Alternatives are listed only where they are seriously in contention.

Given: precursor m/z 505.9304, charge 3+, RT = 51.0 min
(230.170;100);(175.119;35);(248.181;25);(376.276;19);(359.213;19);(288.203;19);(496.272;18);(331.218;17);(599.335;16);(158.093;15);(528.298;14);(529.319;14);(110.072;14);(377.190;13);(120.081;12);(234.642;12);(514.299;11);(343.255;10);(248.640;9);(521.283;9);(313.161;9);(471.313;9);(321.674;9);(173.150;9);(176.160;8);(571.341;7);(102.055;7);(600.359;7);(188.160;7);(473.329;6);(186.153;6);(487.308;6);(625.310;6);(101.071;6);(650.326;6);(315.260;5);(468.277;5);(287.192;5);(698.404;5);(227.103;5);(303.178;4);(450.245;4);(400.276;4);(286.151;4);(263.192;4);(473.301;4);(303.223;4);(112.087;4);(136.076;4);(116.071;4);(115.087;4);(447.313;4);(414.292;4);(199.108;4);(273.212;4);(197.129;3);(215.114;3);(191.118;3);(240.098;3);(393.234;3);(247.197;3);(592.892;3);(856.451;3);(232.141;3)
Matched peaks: 175.119 [y1 +R], 232.141 [y2 +G], 303.178 [y3 +A], 450.245 [y4 +F], 521.283 [y5 +A], 650.326 [y6 +E], 359.213 [b1 +[TMT6plex]-E], 496.272 [b2 +H], 248.640 [b2++], 625.310 [b3 +E], 313.161 [b3++], 377.190 [b4++ +Q], 158.093 [y1-NH3], 215.114 [y2-NH3], 286.151 [y3-NH3], 331.218 [a1], 468.277 [a2], 101.071 [immonium Q], 102.055 [immonium E], 110.072 [immonium H], 112.087 [immonium R-NH3], 120.081 [immonium F], 230.170 [tag ion]
Rank 1: [TMT6plex]-EHEQLEAFAGR
Confidence: confident
Other possibilities: none
Calculated monoisotopic mass: 1514.7680 Da | Precursor mass error: +0.9 ppm | Intensity explained: 52% | Backbone bonds with an ion: 10 of 10 | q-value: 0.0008 | Neutral mass: 1514.769 Da | Stretches of unproven order: none

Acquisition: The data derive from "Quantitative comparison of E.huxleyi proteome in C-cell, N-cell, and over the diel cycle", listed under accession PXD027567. This one is from Emiliania huxleyi. Protease: trypsin. The instrument in this experiment was Q Exactive HF; ions were fragmented by HCD.